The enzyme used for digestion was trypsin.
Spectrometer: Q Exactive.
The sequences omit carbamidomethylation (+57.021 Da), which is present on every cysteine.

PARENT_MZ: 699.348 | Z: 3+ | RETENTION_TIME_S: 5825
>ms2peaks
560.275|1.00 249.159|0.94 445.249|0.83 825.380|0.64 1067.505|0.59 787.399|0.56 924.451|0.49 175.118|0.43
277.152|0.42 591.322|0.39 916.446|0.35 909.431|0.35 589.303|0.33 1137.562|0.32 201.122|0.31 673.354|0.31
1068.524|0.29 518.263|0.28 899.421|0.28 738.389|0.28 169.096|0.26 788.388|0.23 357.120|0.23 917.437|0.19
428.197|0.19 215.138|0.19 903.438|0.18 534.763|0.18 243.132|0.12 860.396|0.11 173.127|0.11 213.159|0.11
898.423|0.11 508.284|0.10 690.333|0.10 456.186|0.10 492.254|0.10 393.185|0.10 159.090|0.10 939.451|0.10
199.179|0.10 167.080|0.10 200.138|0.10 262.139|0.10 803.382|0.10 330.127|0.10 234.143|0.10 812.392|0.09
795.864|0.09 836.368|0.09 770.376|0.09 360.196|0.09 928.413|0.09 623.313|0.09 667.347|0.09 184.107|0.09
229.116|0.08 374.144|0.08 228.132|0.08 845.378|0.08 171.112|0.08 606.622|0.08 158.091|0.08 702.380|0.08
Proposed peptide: APSHVVFVDDLENLDGAAAR 0.99
Explained intensity: 48%; Bond coverage: 12 of 19; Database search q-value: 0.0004; Observed mass: 2095.022 Da; Order not shown by the fragments: A1-P2, S3-H4, V8-D10, G16-A19
Annotated peaks:
158.091: y(1)-NH3
169.096: b(2)
175.118: y(1)
201.122: int. DL-CO
215.138: int. LE-CO
228.132: a(3)
229.116: int. DL
243.132: int. LE
330.127: int. VDD
393.185: b(4)
445.249: y(5)
492.254: b(5)
560.275: y(6)
591.322: b(6)
667.347: int. PSHVVF
673.354: y(7)
738.389: b(7)
770.376: y(8)-NH3
787.399: y(8)
898.423: y(9)-H2O
899.421: y(9)-NH3
916.446: y(9)
917.437: b(18)-NH3²⁺
1067.505: b(10)